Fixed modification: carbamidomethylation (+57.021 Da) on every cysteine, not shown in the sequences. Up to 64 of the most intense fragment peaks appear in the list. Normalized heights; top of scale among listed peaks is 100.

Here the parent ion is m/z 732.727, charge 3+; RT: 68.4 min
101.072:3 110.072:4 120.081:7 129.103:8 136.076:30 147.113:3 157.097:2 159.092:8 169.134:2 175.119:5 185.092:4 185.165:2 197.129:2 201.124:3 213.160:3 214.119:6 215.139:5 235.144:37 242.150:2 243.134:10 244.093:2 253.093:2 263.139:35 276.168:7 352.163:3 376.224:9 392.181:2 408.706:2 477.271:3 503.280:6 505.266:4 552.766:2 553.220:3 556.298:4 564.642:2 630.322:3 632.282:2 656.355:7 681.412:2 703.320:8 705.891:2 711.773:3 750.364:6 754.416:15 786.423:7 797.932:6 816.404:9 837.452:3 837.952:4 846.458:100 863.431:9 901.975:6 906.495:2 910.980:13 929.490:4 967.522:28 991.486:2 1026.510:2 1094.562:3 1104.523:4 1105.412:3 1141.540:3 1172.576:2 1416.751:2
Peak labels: 175.119 is y1; 276.168 is y2; 630.322 is y5; 786.423 is y6; 556.298 is y9^2; 656.355 is y11^2; 705.891 is y12^2; 754.416 is y13^2; 797.932 is y14^2; 846.458 is y15^2; 910.980 is y16^2; 967.522 is y17^2; 263.139 is b2; 376.224 is b3; 505.266 is b4; 1094.562 is y9-NH3; 837.452 is y15-H2O^2; 837.952 is y15-NH3^2; 901.975 is y16-H2O^2; 235.144 is a2; 477.271 is a4; 157.097 is int(PS-CO); 169.134 is int(PV-CO); 185.092 is int(PS); 185.165 is int(VL-CO); 197.129 is int(PV); 201.124 is int(SL); 213.160 is int(VL); 215.139 is int(LE-CO); 243.134 is int(LE); 101.072 is Imm-Q; 136.076 is Imm-Y
Sequence: YVLEPSPVSLPLDRPQETR
Confidence: almost certain
Other contenders: none found
Mods: none
Bond coverage: 12 of 18
Organism: Homo sapiens
Neutral mass: 2195.159 Da
Stretches of unproven order: Y1-V2, S9-L10, P11-D13, P15-E17

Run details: The sample was taken from Homo sapiens. Experimental condition: material: bladder tissue; method: LC-MS/MS, Q Exactive HF. The peptide ions were fragmented by HCD.